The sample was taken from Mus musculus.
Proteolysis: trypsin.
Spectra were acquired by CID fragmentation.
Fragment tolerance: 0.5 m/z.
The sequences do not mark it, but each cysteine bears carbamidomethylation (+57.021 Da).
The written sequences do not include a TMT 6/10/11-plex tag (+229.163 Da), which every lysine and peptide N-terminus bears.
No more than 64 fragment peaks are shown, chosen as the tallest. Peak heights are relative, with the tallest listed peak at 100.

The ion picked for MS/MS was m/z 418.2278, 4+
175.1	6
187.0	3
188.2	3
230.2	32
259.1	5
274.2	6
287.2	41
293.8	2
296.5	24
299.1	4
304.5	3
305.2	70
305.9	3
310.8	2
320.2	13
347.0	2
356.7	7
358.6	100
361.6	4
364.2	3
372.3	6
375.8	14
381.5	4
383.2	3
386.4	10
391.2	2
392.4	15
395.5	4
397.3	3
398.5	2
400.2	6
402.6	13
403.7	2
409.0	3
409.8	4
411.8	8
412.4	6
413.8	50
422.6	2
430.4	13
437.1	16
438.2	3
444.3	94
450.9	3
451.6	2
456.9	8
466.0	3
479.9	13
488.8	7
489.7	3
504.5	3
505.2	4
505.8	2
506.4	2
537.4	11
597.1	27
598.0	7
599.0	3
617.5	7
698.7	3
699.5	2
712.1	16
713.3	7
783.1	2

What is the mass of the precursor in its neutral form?
Neutral mass = 4 × (m/z − 1.00728) = 1668.882 Da.

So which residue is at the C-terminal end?
The residue is arginine (R).

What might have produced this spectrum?
KYHADCYVR - 99%

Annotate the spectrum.
b5+++ = 358.6, b3++ = 444.3, prec-H2O++++ = 413.8, y4+ = 597.1, y3+ = 437.1, y5+ = 712.1, y6++ = 392.4, b2++ = 375.8, b4++ = 479.9, b4+++ = 320.2, b5++ = 537.4, y4+ isotope = 598.0, y1+ = 175.1, y4++ = 299.1, y3+ isotope = 438.2, b7++ = 698.7, y6+ = 783.1

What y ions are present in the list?
y1, y3, y4, y5 and y6.

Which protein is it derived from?
1-acyl-sn-glycerol-3-phosphate acyltransferase delta (Agpat4, Q8K4X7), residues 248 to 256.